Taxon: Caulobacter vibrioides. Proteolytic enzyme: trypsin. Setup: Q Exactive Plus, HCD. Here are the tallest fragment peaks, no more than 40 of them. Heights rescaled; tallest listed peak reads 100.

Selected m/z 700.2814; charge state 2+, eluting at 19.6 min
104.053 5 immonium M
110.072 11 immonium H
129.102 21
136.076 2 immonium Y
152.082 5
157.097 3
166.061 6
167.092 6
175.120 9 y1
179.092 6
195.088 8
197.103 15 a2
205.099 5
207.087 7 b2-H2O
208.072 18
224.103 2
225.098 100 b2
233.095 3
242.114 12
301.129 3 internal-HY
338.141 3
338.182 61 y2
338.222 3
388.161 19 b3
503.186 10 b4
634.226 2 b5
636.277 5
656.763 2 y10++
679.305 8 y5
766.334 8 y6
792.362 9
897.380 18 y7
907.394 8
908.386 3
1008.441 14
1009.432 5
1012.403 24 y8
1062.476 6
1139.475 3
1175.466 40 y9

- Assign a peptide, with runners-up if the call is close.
  SHYDMSPEDYR
Confidence: almost certain, 99%
Other contenders: none found